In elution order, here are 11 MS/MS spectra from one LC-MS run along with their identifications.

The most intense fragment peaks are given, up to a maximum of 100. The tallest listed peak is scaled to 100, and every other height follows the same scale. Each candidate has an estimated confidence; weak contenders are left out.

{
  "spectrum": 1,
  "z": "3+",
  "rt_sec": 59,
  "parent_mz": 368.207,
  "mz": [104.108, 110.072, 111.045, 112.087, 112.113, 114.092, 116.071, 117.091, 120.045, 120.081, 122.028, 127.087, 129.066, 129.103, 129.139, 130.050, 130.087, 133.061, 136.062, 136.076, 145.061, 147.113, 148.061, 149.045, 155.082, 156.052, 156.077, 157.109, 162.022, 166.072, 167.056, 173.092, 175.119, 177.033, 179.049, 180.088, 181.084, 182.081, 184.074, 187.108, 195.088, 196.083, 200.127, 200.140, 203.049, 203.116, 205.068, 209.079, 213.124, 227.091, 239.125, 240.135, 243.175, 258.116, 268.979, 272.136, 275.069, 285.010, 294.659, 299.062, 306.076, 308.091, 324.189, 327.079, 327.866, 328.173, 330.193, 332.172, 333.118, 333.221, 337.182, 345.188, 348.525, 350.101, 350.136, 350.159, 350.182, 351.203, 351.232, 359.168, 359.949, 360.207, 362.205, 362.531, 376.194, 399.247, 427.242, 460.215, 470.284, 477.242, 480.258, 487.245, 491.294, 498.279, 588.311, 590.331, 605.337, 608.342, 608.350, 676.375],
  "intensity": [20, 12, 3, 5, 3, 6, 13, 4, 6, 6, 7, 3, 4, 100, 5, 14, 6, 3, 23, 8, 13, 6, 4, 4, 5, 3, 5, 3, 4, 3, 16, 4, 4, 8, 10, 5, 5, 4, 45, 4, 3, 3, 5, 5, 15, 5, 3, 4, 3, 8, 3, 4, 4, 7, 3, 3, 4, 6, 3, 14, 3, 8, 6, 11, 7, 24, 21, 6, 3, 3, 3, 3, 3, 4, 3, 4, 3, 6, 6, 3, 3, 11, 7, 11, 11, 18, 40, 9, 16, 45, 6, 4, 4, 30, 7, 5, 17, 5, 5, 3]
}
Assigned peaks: y(1) = 133.06 | y(3) = 376.19 | y(4) = 477.24 | y(4)^2 = 239.13 | y(5) = 605.34 | y(6) = 676.38 | b(3) = 328.17 | b(4) = 427.24 | b(5) = 498.28 | y(2)-NH3 = 272.14 | y(3)-NH3 = 359.17 | y(3)-NH3^2 = 180.09 | y(4)-NH3 = 460.22 | y(5)-NH3 = 588.31 | y(5)-NH3^2 = 294.66 | b(3)-NH3^2 = 156.08 | a(4) = 399.25 | a(5) = 470.28 | precursor-H2O^3 = 362.21 | precursor-NH3^3 = 362.53 | int. TSR = 345.19 | immonium R-NH3 = 112.09
Match: RGNVAKTSRN (confidence 0.99)

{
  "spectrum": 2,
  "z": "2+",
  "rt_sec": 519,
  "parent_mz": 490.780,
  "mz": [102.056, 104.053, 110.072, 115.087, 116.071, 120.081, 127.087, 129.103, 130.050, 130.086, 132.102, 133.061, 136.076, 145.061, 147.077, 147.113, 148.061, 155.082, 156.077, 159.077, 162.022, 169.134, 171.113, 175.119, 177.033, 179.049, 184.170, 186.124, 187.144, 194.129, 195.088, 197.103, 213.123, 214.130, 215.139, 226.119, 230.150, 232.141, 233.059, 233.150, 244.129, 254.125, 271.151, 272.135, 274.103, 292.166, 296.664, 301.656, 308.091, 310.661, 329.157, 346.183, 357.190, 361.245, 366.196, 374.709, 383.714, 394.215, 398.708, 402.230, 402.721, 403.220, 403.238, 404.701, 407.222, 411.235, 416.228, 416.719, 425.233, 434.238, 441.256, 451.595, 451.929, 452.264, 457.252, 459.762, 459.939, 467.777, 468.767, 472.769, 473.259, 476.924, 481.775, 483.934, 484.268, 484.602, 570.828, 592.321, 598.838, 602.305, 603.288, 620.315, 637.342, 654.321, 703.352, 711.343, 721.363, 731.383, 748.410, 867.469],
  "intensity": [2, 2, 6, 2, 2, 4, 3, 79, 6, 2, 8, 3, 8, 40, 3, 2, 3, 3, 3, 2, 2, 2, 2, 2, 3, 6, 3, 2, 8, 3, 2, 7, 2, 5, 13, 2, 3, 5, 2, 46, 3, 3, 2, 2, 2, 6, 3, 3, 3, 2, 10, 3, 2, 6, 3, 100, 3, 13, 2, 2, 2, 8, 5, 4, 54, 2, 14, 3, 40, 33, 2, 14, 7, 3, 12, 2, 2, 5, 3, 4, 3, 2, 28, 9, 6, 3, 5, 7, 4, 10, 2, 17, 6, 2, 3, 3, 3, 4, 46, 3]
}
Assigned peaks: y(1) = 132.10 | y(2) = 233.15 | y(3) = 361.25 | b(2) = 214.13 | b(3) = 329.16 | b(4) = 457.25 | b(5) = 620.32 | b(5)^2 = 310.66 | b(6) = 748.41 | b(6)^2 = 374.71 | b(7)^2 = 425.23 | y(2)-H2O = 215.14 | b(2)-NH3 = 197.10 | b(5)-H2O = 602.31 | b(5)-NH3 = 603.29 | b(5)-H2O^2 = 301.66 | b(6)-NH3 = 731.38 | b(6)-NH3^2 = 366.20 | b(7)-H2O^2 = 416.23 | b(7)-NH3^2 = 416.72 | a(5) = 592.32 | precursor-H2O^2 = 481.78 | int. KT = 230.15 | int. DK = 244.13 | int. RD = 272.14 | int. KY = 292.17 | immonium Y = 136.08
Match: GRDKYKTL (confidence 0.99)

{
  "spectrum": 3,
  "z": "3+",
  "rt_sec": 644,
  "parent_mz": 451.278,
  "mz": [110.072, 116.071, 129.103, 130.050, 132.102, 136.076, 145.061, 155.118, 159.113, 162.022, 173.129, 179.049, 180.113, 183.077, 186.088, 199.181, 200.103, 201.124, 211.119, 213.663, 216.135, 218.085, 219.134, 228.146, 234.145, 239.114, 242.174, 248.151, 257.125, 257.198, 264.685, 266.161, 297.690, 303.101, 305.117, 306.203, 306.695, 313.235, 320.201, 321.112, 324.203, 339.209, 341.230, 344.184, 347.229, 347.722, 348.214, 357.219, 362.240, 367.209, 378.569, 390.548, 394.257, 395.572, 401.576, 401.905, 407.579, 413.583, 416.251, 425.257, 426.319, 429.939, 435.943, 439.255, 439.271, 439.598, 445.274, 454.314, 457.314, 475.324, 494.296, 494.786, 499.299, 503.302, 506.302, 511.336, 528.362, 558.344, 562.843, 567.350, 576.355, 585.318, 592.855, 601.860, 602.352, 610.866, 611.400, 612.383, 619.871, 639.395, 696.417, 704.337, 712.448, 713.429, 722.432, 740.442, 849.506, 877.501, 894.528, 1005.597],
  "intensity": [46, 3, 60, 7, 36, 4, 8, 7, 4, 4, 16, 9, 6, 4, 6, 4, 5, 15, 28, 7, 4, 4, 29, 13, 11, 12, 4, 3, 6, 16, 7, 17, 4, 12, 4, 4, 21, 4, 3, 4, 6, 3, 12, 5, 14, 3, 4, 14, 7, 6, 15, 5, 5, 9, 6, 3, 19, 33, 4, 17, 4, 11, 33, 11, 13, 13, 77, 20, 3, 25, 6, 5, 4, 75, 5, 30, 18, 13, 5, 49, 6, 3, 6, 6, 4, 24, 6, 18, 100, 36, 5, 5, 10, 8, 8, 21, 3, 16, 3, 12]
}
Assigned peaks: y(1) = 132.10 | y(2) = 219.13 | y(3) = 347.23 | y(4) = 475.32 | y(5) = 612.38 | y(5)^2 = 306.70 | y(6) = 713.43 | y(6)^2 = 357.22 | y(9)^2 = 506.30 | y(10)^2 = 562.84 | b(2) = 228.15 | b(3) = 341.23 | b(4) = 454.31 | b(5) = 511.34 | b(6) = 639.40 | b(6)^2 = 320.20 | b(7) = 740.44 | b(8) = 877.50 | b(8)^2 = 439.26 | b(9) = 1005.60 | b(9)^2 = 503.30 | b(10)^2 = 567.35 | b(11)^2 = 610.87 | y(2)-H2O = 201.12 | y(4)-H2O = 457.31 | y(5)-H2O^2 = 297.69 | y(6)-H2O^2 = 348.21 | b(2)-NH3 = 211.12 | b(3)-NH3 = 324.20 | b(7)-H2O = 722.43 | b(9)-H2O^2 = 494.30 | b(9)-NH3^2 = 494.79 | b(10)-H2O^2 = 558.34 | b(11)-H2O^2 = 601.86 | b(11)-NH3^2 = 602.35 | a(3) = 313.24 | a(4) = 426.32 | a(6) = 611.40 | a(7) = 712.45 | a(8) = 849.51 | precursor-H2O^3 = 445.27 | int. GQ = 186.09 | int. KS = 216.14 | int. TH = 239.11 | int. KK = 257.20 | int. HK = 266.16 | int. THK = 367.21 | int. HKK = 394.26 | immonium H = 110.07
Match: ARILGQTHKKSL (confidence 0.99)

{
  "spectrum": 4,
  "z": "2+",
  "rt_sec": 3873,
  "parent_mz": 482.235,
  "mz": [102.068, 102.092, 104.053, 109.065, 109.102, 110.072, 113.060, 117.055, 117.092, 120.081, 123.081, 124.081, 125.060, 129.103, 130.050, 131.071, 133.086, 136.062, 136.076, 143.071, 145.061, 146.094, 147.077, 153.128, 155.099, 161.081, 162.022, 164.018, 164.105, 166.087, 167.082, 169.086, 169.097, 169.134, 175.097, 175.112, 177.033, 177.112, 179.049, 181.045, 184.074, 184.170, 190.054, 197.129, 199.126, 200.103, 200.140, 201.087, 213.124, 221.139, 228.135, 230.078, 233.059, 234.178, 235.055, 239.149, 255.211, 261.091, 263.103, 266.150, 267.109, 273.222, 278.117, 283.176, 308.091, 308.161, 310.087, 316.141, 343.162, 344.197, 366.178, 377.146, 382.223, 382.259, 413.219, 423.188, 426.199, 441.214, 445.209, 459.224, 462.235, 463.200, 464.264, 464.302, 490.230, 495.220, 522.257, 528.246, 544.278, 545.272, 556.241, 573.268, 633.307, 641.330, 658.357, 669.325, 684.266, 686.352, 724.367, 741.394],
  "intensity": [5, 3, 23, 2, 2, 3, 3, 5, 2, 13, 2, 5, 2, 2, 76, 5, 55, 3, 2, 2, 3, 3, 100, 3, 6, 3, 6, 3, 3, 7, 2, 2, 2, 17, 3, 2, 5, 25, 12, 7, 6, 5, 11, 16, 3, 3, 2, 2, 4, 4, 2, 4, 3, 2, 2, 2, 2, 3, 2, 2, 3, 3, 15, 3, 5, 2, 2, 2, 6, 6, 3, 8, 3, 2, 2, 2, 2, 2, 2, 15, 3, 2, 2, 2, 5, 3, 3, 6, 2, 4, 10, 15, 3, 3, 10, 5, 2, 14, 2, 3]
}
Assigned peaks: y(1) = 147.08 | y(2) = 278.12 | b(2) = 197.13 | b(3) = 344.20 | b(4) = 459.22 | b(5) = 573.27 | b(6) = 686.35 | y(1)-NH3 = 130.05 | y(2)-NH3 = 261.09 | b(4)-H2O = 441.21 | b(5)-NH3 = 556.24 | b(6)-NH3 = 669.33 | a(2) = 169.13 | a(5) = 545.27 | a(6) = 658.36 | int. NL-CO = 200.14 | int. NL = 228.14 | int. DN = 230.08 | int. FD = 263.10 | int. DNL = 343.16 | int. FDN = 377.15 | int. FDNL = 490.23 | immonium M = 104.05 | immonium F = 120.08
Match: PVFDNLMQ (confidence 0.99)

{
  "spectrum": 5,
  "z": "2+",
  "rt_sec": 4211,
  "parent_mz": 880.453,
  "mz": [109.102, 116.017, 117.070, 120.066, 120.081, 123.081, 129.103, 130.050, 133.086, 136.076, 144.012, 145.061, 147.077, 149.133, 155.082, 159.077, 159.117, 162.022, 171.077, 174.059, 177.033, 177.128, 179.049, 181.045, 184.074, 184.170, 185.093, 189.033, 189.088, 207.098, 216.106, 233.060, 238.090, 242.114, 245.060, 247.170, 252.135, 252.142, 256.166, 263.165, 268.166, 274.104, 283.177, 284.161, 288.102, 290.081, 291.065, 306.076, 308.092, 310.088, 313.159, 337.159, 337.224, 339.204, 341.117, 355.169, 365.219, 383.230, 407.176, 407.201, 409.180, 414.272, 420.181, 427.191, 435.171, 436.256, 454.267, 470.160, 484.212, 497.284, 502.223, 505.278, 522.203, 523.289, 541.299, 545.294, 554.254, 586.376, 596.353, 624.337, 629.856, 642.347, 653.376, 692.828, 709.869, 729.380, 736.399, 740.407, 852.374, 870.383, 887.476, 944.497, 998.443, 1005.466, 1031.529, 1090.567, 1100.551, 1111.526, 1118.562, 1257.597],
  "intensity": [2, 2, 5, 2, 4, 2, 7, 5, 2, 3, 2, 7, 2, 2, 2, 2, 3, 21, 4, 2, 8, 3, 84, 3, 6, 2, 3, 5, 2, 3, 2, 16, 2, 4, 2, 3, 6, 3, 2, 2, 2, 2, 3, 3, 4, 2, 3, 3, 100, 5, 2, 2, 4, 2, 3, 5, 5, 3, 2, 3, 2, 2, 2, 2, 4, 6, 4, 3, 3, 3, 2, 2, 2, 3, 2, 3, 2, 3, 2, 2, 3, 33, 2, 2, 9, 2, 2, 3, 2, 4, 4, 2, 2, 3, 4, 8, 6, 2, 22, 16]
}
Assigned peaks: y(1) = 120.07 | y(2) = 207.10 | y(6) = 545.29 | y(7) = 642.35 | y(8) = 729.38 | b(2) = 185.09 | b(3) = 284.16 | b(5) = 497.28 | b(6) = 596.35 | b(7) = 653.38 | b(8) = 740.41 | b(9) = 887.48 | b(10) = 944.50 | b(11) = 1031.53 | b(12) = 1118.56 | y(2)-H2O = 189.09 | y(7)-H2O = 624.34 | b(12)-H2O = 1100.55 | a(3) = 256.17 | a(12) = 1090.57 | immonium F = 120.08
Match: (+42.01)-AAVGRVGSFGSSPPGLAST (confidence 0.99)

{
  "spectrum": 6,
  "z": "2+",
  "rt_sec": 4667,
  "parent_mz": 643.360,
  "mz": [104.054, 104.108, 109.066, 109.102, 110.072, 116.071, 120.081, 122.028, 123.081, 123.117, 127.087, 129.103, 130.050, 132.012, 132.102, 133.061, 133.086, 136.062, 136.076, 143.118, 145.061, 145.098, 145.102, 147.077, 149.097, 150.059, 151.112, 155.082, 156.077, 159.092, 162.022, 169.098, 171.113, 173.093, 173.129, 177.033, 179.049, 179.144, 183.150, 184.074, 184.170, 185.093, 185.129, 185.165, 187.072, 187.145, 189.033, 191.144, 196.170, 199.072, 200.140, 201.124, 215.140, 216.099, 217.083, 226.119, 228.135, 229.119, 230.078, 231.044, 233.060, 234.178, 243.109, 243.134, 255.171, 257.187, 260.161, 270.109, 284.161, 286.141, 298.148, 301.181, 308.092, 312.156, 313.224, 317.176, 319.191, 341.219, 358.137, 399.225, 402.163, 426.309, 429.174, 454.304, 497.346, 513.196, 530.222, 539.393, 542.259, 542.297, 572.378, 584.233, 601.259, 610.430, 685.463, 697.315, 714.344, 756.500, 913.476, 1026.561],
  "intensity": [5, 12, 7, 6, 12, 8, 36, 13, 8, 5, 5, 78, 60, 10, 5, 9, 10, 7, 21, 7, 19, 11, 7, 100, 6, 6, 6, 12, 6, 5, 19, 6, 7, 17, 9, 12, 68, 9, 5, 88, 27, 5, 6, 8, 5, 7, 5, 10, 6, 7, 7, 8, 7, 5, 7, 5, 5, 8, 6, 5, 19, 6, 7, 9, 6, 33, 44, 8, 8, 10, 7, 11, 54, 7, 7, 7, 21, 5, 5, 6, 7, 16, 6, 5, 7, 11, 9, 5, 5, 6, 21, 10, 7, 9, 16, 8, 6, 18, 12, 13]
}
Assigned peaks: y(1) = 147.08 | y(2) = 260.16 | y(5) = 572.38 | y(6) = 685.46 | y(7) = 756.50 | b(2) = 173.09 | b(4) = 402.16 | b(5) = 530.22 | b(6) = 601.26 | b(7) = 714.34 | b(9) = 913.48 | b(10) = 1026.56 | y(1)-NH3 = 130.05 | y(2)-NH3 = 243.13 | b(2)-H2O = 155.08 | b(3)-H2O = 270.11 | b(5)-NH3 = 513.20 | b(6)-NH3 = 584.23 | b(7)-NH3 = 697.32 | a(2) = 145.10 | int. AIK = 313.22 | int. DNQ = 358.14 | int. IKAL = 426.31 | int. DNQA = 429.17
Match: ATDNQAIKALLQ (confidence 0.99)

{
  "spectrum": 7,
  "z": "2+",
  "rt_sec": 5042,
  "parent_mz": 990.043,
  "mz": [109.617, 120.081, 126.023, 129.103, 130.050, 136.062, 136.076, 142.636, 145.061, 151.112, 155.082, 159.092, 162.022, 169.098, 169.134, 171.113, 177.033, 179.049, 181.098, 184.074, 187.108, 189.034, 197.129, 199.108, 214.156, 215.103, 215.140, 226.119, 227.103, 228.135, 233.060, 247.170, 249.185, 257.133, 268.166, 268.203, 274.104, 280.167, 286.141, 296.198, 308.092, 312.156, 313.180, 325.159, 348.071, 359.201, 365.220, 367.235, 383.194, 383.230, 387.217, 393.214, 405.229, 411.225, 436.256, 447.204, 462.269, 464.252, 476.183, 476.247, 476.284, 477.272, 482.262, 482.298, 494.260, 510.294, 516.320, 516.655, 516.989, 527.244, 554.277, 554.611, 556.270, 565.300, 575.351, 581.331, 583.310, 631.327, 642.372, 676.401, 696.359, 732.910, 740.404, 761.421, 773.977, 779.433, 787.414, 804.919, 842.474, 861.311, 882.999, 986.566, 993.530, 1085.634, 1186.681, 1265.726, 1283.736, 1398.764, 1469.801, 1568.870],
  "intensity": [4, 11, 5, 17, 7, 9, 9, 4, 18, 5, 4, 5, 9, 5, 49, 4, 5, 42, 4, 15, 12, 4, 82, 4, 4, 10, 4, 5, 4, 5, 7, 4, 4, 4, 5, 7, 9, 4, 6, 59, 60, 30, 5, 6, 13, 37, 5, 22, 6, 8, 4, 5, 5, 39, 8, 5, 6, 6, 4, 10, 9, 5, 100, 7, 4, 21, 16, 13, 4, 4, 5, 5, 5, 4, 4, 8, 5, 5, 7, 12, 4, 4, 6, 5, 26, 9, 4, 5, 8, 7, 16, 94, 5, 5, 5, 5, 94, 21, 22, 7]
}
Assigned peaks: y(4) = 476.28 | y(5) = 575.35 | y(6) = 676.40 | y(9) = 986.57 | y(10) = 1085.63 | y(11) = 1186.68 | y(12) = 1283.74 | y(12)^2 = 642.37 | y(13) = 1398.76 | y(14) = 1469.80 | y(15) = 1568.87 | y(17)^2 = 883.00 | b(2) = 215.10 | b(3) = 312.16 | b(4) = 411.23 | b(5) = 510.29 | b(6) = 581.33 | b(7) = 696.36 | b(10) = 993.53 | y(12)-H2O = 1265.73 | b(4)-H2O = 393.21 | a(2) = 187.11 | a(4) = 383.23 | a(5) = 482.30 | int. VAD = 286.14 | int. VPV = 296.20 | int. PVVA = 367.24 | int. VADP = 383.19 | int. PVVAD = 482.26
Match: DVPVVADPTVPNVTVTRLS (confidence 0.99)

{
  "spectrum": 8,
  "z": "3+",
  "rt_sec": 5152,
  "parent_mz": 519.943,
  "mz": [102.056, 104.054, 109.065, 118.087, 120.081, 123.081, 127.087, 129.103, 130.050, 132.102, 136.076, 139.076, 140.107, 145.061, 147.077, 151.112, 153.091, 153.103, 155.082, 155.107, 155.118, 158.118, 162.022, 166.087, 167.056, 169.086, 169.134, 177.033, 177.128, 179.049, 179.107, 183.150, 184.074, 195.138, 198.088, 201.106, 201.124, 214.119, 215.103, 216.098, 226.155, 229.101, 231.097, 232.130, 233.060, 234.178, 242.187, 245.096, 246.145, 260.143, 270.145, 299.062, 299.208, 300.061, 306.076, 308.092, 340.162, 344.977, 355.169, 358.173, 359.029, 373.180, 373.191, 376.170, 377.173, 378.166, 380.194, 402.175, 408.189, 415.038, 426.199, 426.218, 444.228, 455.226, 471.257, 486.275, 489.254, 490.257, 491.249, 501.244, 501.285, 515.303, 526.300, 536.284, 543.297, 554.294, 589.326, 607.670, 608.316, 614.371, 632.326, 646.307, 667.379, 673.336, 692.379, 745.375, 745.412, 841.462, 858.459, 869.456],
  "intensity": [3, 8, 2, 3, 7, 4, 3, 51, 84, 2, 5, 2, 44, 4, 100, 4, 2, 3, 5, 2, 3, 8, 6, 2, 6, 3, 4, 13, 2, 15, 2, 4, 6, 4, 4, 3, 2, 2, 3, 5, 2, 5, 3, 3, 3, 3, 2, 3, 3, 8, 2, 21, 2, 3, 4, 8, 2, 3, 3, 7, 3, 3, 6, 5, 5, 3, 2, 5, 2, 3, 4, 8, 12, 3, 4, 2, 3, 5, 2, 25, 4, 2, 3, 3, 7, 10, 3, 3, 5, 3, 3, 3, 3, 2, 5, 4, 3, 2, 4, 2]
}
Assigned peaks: y(1) = 147.08 | y(2) = 246.15 | b(2) = 245.10 | b(3) = 373.19 | b(4) = 444.23 | b(5) = 543.30 | b(6) = 646.31 | b(7) = 745.38 | b(8) = 858.46 | b(12)^2 = 608.32 | y(1)-NH3 = 130.05 | b(4)-H2O = 426.22 | a(5) = 515.30 | int. KAV = 299.21 | int. KGDG = 358.17 | immonium M = 104.05
Match: (+42.01)-AMKAVCVLKGDGPVQ (confidence 0.99)

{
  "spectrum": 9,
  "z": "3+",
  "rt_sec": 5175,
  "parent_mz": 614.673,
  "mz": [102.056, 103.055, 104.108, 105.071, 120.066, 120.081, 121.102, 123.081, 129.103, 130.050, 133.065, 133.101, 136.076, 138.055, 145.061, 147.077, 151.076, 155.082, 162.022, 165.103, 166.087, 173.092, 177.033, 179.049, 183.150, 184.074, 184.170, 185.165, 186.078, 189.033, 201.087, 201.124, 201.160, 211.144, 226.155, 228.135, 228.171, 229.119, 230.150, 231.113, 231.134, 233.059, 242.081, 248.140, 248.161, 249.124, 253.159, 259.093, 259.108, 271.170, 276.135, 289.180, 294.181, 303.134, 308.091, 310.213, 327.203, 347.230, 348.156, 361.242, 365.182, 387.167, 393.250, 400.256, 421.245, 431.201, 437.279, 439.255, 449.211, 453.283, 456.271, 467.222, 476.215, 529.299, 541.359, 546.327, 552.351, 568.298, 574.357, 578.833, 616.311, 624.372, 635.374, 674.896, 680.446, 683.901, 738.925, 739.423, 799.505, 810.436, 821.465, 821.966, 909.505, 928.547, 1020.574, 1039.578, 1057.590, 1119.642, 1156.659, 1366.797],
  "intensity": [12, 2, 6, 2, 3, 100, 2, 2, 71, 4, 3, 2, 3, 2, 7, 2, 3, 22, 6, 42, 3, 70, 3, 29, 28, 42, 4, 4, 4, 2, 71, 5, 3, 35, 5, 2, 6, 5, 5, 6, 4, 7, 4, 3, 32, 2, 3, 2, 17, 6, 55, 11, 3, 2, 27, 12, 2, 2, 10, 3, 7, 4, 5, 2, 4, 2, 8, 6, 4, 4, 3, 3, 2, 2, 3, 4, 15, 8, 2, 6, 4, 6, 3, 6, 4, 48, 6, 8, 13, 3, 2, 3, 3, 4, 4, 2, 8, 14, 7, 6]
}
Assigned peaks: y(1) = 120.07 | y(2) = 248.16 | y(3) = 347.23 | y(5) = 574.36 | y(7) = 799.51 | y(7)^2 = 400.26 | y(8) = 928.55 | y(9) = 1057.59 | y(9)^2 = 529.30 | y(10) = 1156.66 | y(10)^2 = 578.83 | y(11)^2 = 635.37 | y(12) = 1366.80 | y(12)^2 = 683.90 | y(14)^2 = 821.47 | b(2) = 201.09 | b(3) = 348.16 | b(4) = 476.22 | y(1)-H2O = 102.06 | y(2)-H2O = 230.15 | y(2)-NH3 = 231.13 | y(9)-H2O = 1039.58 | y(12)-H2O^2 = 674.90 | y(13)-H2O^2 = 738.93 | y(13)-NH3^2 = 739.42 | a(2) = 173.09 | int. PL-CO = 183.15 | int. VE-CO = 201.12 | int. PL = 211.14 | int. PK = 226.16 | int. NL = 228.14 | int. VK = 228.17 | int. VE = 229.12 | int. FQ-CO = 248.14 | int. EE = 259.09 | int. FQ = 276.14 | int. PLV = 310.21 | int. NLV = 327.20 | int. PLVE = 439.26 | int. PKNL = 453.28 | int. PKNLV = 552.35 | int. PLVEE = 568.30 | int. PKNLVK = 680.45 | immonium F = 120.08 | y(14)^2 M+1 = 821.97
Match: AEFQPLVEEPKNLVKT (confidence 0.99)

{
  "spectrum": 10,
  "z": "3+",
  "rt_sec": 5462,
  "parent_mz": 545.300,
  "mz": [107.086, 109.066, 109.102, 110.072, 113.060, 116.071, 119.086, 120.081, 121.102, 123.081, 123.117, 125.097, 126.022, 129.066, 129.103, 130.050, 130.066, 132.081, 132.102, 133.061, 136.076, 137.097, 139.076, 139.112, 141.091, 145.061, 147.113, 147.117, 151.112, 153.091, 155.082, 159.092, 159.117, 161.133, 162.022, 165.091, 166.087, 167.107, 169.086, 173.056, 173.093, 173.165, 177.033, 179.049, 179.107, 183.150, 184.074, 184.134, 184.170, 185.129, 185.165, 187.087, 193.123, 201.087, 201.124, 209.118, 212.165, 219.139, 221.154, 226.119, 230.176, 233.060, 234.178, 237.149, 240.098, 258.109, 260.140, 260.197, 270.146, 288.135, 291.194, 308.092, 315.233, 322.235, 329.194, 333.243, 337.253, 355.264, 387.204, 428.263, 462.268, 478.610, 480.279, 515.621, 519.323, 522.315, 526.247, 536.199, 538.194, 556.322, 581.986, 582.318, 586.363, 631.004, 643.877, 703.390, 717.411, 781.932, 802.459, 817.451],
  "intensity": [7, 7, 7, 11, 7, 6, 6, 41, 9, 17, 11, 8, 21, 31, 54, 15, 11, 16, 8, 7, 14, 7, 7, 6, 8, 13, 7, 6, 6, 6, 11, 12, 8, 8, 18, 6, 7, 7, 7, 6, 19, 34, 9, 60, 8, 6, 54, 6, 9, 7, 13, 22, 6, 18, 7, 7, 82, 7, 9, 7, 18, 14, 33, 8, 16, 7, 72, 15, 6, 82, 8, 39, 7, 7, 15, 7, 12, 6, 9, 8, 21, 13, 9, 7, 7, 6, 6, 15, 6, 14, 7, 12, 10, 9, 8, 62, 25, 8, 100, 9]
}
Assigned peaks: y(1) = 147.11 | y(2) = 260.20 | y(5)^2 = 322.24 | y(9)^2 = 522.32 | y(10)^2 = 586.36 | y(11)^2 = 643.88 | y(12)^2 = 717.41 | y(12)^3 = 478.61 | y(13)^2 = 781.93 | b(2) = 201.09 | y(1)-H2O = 129.10 | a(2) = 173.09 | precursor^2 = 817.45 | immonium F = 120.08
Match: AEFDKAAEEVKRLK (confidence 0.90)

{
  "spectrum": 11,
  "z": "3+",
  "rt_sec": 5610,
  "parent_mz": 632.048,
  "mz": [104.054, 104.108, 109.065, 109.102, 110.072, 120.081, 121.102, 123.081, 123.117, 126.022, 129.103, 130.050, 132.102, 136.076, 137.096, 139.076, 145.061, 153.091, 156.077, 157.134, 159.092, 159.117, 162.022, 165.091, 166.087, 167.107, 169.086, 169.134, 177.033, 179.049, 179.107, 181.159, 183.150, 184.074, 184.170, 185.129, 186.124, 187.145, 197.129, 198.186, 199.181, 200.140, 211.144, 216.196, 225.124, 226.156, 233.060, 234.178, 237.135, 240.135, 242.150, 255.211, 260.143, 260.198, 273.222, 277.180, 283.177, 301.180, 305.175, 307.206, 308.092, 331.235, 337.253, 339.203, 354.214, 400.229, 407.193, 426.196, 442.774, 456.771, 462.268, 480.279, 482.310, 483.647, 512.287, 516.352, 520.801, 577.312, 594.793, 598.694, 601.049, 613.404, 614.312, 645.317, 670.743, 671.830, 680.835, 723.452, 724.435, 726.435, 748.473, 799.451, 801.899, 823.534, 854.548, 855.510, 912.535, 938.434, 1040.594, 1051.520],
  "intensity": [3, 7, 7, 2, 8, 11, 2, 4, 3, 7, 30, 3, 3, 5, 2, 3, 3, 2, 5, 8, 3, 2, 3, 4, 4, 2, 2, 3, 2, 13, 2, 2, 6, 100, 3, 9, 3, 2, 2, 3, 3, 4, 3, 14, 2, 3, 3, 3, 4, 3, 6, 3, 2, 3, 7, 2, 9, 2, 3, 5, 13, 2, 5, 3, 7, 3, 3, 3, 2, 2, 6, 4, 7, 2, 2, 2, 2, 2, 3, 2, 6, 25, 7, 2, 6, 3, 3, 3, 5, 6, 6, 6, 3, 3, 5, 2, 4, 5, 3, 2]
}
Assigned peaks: y(1) = 132.10 | y(2) = 260.20 | y(3) = 331.24 | y(5) = 516.35 | y(6) = 613.40 | y(6)^2 = 307.21 | y(8) = 854.55 | y(15)^2 = 855.51 | b(2) = 185.13 | b(7) = 799.45 | b(7)^2 = 400.23 | b(8) = 912.54 | b(8)^2 = 456.77 | b(9) = 1040.59 | b(9)^2 = 520.80 | y(7)-NH3 = 724.44 | b(9)-NH3^2 = 512.29 | a(2) = 157.13 | immonium M = 104.05
Match: LAMKLQNLQLQPGKAKL (confidence 0.99)

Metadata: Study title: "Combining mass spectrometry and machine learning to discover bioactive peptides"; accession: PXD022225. Species: Mus musculus. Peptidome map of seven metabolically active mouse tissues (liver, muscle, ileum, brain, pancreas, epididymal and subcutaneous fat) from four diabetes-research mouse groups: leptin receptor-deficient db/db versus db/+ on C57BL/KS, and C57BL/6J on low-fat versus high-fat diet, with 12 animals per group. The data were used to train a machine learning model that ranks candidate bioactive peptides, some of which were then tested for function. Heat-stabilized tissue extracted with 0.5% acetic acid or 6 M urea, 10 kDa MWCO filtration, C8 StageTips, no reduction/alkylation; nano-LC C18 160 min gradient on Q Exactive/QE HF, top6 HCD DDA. Sample preparation did not include digestion with a protease. Tandem mass spectra were obtained by HCD.